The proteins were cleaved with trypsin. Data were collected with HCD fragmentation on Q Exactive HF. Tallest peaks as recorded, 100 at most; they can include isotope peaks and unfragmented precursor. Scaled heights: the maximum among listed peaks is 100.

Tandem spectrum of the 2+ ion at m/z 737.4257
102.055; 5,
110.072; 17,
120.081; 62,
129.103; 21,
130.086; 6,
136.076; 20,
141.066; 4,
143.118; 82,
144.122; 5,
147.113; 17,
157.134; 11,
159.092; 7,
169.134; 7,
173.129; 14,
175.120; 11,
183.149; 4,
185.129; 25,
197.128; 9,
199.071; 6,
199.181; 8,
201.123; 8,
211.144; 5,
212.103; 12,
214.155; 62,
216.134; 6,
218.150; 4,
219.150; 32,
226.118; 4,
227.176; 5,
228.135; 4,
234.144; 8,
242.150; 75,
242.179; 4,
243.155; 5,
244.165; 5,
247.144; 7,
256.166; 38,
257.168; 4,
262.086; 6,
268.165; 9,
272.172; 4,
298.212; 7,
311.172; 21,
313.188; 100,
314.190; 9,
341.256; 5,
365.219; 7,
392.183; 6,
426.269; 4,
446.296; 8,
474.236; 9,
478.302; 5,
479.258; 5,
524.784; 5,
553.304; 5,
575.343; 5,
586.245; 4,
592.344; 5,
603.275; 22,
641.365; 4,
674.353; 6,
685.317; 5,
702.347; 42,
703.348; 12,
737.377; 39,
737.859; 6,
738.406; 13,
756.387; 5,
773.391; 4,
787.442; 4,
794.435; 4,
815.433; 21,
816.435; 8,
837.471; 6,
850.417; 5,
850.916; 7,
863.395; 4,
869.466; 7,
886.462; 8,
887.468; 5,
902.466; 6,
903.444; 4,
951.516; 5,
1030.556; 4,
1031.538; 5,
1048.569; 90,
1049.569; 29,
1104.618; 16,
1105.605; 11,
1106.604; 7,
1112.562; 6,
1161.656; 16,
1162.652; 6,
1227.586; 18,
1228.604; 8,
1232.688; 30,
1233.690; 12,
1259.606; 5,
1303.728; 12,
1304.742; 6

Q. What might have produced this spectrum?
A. (cam)-LAALPNVYEVISK, probability 85%

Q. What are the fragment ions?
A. 102.055 (E immonium), 129.103 (y1-H2O), 130.086 (y1-NH3), 136.076 (Y immonium), 143.118 (a1), 144.122 (a1 isotope), 147.113 (y1), 157.134 (internal-AL-CO), 173.129 (internal-IS-CO), 183.149 (internal-LP-CO), 185.129 (internal-AL), 201.123 (internal-IS), 211.144 (internal-LP), 212.103 (internal-PN), 214.155 (a2), 216.134 (y2-H2O), 234.144 (y2), 242.150 (b2), 243.155 (b2 isotope), 256.166 (internal-AAL), 257.168 (internal-AAL isotope), 311.172 (internal-PNV), 313.188 (b3), 314.190 (b3 isotope), 392.183 (internal-VYE), 426.269 (b4), 446.296 (y4), 474.236 (internal-PNVY), 524.784 (y9 2+), 575.343 (y5), 603.275 (internal-PNVYE), 702.347 (internal-PNVYEV), 703.348 (internal-PNVYEV isotope), 837.471 (y7), 951.516 (y8), 1030.556 (y9-H2O), 1031.538 (y9-NH3), 1048.569 (y9), 1049.569 (y9 isotope), 1161.656 (y10), 1162.652 (y10 isotope), 1232.688 (y11), 1233.690 (y11 isotope), 1303.728 (y12), 1304.742 (y12 isotope)